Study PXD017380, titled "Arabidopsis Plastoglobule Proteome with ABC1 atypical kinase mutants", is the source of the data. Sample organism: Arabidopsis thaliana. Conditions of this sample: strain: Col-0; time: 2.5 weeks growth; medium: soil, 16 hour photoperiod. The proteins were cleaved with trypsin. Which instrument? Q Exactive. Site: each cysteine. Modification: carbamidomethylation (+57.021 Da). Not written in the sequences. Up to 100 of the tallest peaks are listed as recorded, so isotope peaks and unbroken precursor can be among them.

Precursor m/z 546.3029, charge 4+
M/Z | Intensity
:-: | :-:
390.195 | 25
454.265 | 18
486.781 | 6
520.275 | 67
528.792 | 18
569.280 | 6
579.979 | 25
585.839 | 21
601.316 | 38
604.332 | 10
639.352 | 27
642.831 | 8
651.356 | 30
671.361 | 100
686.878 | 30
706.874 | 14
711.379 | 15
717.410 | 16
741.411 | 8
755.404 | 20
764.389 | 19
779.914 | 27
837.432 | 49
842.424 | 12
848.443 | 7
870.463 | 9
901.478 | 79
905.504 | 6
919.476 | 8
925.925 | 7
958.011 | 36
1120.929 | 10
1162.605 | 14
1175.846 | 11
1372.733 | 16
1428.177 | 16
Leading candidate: AVPLKDYRNIGIMAHIDAGK
Conf.: 90%
Modified residues: none
Monoisotopic mass: 2181.1728 Da
Error: +4.4 ppm
Bonds covered: 9 of 19
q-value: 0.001
Neutral mass: 2181.182 Da
Order taken from the database: A1-V2, Y7-I10, G11-I12, A14-I16, D17-K20
Identified fragments:
390.195 y4
454.265 PLKD internal
520.275 y14(3+)
585.839 b10(2+)
601.316 y16(3+)
671.361 y18(3+)
711.379 y7
779.914 y14(2+)
837.432 y15(2+)
842.424 y8
901.478 y16(2+)
958.011 y17(2+)